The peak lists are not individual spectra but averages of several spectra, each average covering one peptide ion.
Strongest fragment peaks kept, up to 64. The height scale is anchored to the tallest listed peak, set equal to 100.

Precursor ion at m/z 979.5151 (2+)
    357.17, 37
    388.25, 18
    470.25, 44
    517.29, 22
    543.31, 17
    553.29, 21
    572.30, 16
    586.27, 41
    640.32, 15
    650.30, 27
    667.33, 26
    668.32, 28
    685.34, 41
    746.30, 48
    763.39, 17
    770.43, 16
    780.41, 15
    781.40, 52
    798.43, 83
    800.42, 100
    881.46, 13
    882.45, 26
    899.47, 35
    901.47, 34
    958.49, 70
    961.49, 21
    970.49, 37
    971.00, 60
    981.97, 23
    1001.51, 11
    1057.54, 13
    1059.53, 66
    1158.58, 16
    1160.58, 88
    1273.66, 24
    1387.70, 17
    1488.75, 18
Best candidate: GGELLTNLTTGTPWEAVAK
Est. probability: 99%
Other possibilities: none found
Modified residues: none
Calculated mass: 1957.0157 Da
Backbone bonds with an ion: 11 of 18
Residues the ladder does not order: G1-L4, P13-W14, A16-K19
Assignments: y4 388.25; y5 +E 517.29; y7 +PW 800.42; y8 +T 901.47; y9 +G 958.49; y10 +T 1059.53; y11 +T 1160.58; y12 +L 1273.66; y13 +N 1387.70; y14 +T 1488.75; b4 357.17; b5 +L 470.25; b7 +TN 685.34; b8 +L 798.43; b9 +T 899.47; b11 +TG 1057.54; b12 +T 1158.58; b6-H2O 553.29; b7-H2O 667.33; b7-NH3 668.32; b8-H2O 780.41; b8-NH3 781.40; b9-H2O 881.46; b9-NH3 882.45; a8 770.43; p-H2O 2+ 970.49; p-NH3 2+ 971.00

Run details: The material is from Zea mays. Fragmentation used: CID.